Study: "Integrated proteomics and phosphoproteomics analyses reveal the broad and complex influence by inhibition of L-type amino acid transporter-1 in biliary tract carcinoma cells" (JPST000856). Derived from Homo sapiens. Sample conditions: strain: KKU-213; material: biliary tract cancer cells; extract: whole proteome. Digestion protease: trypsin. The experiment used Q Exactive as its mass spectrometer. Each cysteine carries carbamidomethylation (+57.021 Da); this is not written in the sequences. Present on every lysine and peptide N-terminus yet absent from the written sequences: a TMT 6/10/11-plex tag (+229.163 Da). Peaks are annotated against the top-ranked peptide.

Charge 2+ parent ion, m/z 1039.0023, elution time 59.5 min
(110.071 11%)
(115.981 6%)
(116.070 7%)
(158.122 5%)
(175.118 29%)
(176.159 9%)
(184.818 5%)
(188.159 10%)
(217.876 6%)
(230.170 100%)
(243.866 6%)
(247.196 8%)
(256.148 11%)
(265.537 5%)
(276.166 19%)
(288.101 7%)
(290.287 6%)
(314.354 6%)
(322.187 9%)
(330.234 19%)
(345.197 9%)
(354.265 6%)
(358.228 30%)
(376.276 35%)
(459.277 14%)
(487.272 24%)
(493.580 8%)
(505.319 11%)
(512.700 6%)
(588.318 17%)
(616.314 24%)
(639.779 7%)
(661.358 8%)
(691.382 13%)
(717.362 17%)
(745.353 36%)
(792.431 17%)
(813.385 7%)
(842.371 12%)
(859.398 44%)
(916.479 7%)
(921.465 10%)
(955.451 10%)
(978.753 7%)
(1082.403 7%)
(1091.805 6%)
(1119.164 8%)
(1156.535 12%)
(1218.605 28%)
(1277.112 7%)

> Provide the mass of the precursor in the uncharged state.
The calculation (m/z − 1.00728) × 2 returns 2075.990 Da.

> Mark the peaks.
376.28 [y1], 505.32 [y2], 691.38 [y4], 792.43 [y5], 921.47 [y6], 1218.61 [y9], 358.23 [b1], 487.27 [b2], 616.31 [b3], 745.35 [b4], 859.40 [b5], 1156.54 [b8], 842.37 [b5-NH3], 330.23 [a1], 459.28 [a2], 588.32 [a3], 717.36 [a4], 230.17 [cleaved tag]

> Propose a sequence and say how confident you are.
1. QEEENPAEETGEEK (0.99)

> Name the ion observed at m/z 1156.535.
You are looking at b8 at m/z 1156.535, which corresponds to the first 8 residues (QEEENPAE), charge 1+.

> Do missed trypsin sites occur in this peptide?
None were missed.

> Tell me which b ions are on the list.
b1, b2, b3, b4, b5 and b8.

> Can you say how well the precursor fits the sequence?
We calculate m/z 1039.0023, so the error is 0.0 ppm.